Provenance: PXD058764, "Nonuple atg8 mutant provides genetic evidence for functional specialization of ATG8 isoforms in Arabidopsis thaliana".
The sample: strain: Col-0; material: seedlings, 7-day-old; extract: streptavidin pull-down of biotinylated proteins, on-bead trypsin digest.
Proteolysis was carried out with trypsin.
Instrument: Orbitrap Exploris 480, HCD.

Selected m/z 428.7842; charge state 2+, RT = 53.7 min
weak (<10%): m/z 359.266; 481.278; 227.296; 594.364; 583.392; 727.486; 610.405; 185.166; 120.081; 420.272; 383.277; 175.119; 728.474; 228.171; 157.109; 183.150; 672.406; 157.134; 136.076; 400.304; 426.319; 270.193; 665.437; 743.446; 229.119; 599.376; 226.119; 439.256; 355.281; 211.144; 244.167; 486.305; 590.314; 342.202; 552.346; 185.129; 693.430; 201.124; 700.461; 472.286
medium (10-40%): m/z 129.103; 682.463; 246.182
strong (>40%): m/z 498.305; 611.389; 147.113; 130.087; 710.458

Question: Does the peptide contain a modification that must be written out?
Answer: No, there is none to report.

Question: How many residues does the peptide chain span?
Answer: Number of residues: 7.

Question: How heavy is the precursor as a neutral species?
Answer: In daltons, 855.554, from (m/z − 1.00728) × 2.

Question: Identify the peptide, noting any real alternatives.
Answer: {"RLIDLVK": 0.98}

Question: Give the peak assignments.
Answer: y(1)-H2O at 129.103 | y(1)-NH3 at 130.087 | y(1) at 147.113 | int ID-CO at 201.124 | y(2)-H2O at 228.171 | int ID at 229.119 | y(2) at 246.182 | b(2) at 270.193 | int LID at 342.202 | a(3) at 355.281 | y(3) at 359.266 | b(3) at 383.277 | p-NH3++ at 420.272 | b(4)-NH3 at 481.278 | b(4) at 498.305 | a(5) at 583.392 | b(5)-NH3 at 594.364 | b(5) at 611.389 | a(6) at 682.463 | b(6)-NH3 at 693.430 | y(6) at 700.461 | b(6) at 710.458

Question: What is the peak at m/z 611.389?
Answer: Assignment for m/z 611.389: b(5), i.e. the first 5 residues (RLIDL), charge 1+.